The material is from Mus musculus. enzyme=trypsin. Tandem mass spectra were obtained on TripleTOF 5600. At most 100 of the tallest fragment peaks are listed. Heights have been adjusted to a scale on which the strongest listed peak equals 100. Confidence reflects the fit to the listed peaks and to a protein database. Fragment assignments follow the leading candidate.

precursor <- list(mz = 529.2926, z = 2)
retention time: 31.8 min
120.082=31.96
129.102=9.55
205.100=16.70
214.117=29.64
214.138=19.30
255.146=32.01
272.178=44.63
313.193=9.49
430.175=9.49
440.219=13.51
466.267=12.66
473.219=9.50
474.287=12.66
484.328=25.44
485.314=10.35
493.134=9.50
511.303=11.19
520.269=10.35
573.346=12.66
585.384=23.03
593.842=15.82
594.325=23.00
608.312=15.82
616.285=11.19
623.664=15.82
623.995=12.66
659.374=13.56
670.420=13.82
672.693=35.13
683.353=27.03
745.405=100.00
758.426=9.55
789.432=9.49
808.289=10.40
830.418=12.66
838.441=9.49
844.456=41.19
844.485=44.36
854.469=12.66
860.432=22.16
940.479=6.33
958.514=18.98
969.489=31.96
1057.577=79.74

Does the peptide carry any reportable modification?
Yes, this peptide carries carbamidomethylation on C4.

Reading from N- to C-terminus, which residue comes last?
R, arginine.

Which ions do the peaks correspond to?
m/z 484.33: y4
m/z 745.41: y6 +C(cam)T
m/z 844.49: y7 +V
m/z 958.51: y8 +N
m/z 214.12: b2 +VN
m/z 313.19: b3 +V
m/z 473.22: b4 +C(cam)
m/z 255.15: y2-NH3

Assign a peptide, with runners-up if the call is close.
{"VNVC(cam)TLVPR": 0.99}

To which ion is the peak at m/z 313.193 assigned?
At m/z 313.193 the ion is b3, which denotes the first 3 residues (VNV), charge 1+.

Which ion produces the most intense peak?
The ion y6 gives the peak at m/z 745.405; it corresponds to the last 6 residues (CTLVPR), charge 1+.

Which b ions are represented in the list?
b2, b3 and b4.